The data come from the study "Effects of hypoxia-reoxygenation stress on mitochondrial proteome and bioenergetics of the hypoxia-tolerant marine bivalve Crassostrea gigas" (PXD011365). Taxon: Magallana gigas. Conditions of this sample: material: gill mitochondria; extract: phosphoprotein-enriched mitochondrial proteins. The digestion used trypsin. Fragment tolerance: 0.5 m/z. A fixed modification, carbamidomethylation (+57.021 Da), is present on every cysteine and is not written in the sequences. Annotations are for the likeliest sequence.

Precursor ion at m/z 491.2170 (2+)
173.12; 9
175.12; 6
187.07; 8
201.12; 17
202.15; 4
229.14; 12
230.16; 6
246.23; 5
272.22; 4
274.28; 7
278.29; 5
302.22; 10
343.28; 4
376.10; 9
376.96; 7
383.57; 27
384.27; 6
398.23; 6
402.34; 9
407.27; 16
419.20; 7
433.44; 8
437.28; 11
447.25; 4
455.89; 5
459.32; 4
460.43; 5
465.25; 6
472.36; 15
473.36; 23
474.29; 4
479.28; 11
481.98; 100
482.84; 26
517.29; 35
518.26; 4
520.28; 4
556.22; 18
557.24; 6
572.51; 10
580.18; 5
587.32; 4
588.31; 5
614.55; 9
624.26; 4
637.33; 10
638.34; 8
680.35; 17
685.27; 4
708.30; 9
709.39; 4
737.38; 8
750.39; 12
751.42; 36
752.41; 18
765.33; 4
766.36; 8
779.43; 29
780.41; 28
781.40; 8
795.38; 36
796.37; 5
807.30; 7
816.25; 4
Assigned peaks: y1 at 175.12, b2 at 187.07, y2 at 274.28, b3 at 302.22, y3-H2O at 384.27, y6(2+) at 398.23, y3 at 402.34, b4-H2O at 447.25, b4 at 465.25, precursor-H2O(2+) at 481.98, y4 at 517.29, y4 M+1 at 518.26, b5 at 580.18, y5 at 680.35, b6 at 708.30, b6 M+1 at 709.39, y6 at 795.38, y6 M+1 at 796.37, b7 at 807.30
ID: ADDYDQVR (99%)
Modifications: none
Monoisotopic mass: 980.4199 Da
Precursor mass error: -0.5 ppm
Observed mass: 980.419 Da
Stretches of unproven order: A1-D2